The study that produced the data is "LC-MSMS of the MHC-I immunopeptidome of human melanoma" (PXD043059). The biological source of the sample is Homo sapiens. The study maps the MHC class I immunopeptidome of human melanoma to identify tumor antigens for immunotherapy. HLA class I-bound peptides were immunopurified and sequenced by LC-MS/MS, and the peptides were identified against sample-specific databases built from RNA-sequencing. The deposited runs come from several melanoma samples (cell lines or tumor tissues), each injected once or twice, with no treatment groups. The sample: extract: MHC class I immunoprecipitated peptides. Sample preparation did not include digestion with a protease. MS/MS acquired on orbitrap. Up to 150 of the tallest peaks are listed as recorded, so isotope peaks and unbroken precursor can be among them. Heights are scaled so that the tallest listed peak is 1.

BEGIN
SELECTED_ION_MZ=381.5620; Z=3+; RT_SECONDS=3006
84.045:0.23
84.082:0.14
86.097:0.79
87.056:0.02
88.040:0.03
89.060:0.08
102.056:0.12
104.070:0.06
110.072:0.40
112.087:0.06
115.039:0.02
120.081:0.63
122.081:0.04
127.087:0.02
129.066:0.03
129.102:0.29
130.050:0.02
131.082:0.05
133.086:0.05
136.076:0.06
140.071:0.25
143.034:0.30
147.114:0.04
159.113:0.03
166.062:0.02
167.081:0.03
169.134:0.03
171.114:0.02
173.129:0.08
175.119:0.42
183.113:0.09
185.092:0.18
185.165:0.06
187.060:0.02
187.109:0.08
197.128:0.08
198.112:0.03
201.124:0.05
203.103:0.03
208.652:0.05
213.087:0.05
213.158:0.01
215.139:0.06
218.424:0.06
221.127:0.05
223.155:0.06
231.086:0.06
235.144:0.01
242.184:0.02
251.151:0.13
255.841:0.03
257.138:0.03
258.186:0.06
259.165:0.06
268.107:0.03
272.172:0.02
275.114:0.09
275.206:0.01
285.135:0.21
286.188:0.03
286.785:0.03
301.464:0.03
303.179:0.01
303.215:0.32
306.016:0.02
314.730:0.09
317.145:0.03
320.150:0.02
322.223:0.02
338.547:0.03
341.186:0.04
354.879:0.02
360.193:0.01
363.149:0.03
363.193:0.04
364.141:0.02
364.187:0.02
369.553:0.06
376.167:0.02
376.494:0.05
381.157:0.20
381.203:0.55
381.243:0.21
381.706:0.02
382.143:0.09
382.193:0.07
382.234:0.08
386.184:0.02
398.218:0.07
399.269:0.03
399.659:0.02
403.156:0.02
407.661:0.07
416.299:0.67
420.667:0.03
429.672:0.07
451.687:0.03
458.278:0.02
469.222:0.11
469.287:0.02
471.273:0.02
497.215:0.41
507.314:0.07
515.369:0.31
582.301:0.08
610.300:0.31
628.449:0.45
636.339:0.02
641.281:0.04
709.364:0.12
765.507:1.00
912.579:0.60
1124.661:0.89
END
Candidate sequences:
#1 ETFHLVLKR - high
Error: +3.0 ppm
Bond coverage: 8 of 8
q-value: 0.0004
Protein: AP-3 complex subunit sigma-2 (AP3S2, P59780)
Position in protein: 34-42
Peak annotations: 175.12 [y1], 303.22 [y2], 416.30 [y3], 208.65 [y3++], 515.37 [y4], 258.19 [y4++], 628.45 [y5], 314.73 [y5++], 765.51 [y6], 255.84 [y6+++], 912.58 [y7], 507.31 [y8++], 338.55 [y8+++], 364.19 [b6++], 286.19 [y2-NH3], 399.27 [y3-NH3], 213.09 [b2-H2O], 497.22 [b4-H2O], 610.30 [b5-H2O], 709.36 [b6-H2O], 102.06 [a1], 203.10 [a2], 185.17 [LV-CO internal], 213.16 [LV internal], 223.16 [HL-CO internal], 242.18 [LK internal], 251.15 [HL internal], 257.14 [FH-CO internal], 285.14 [FH internal], 386.18 [TFH internal], 398.22 [FHL internal], 84.05 [imm E-H2O], 84.08 [imm K-NH3], 86.10 [imm L/I], 110.07 [imm H], 112.09 [imm R-NH3], 120.08 [imm F]